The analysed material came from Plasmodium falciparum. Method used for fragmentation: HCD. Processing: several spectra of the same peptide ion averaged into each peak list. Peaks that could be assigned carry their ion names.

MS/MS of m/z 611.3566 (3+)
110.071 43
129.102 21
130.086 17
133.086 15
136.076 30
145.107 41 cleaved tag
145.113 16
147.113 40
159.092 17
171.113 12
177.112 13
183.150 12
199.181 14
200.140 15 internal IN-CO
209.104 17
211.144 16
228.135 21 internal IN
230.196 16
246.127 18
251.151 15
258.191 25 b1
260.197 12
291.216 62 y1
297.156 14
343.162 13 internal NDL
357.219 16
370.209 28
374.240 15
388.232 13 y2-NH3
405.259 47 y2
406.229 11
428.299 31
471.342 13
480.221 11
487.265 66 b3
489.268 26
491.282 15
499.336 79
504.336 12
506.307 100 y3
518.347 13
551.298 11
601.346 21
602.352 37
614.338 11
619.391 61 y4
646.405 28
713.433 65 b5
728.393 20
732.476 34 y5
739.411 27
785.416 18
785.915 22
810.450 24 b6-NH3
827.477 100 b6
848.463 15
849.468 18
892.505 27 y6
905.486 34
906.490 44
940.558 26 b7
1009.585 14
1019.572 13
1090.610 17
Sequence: [iTRAQ4plex]-INDLINIC[Carbamidomethyl]LLTNK[iTRAQ4plex], 99%
Mods: an iTRAQ 4-plex tag on the N-terminus, carbamidomethylation on C8 and an iTRAQ 4-plex tag on K13 | Explained intensity: 43% | Cleavages seen: 10 of 12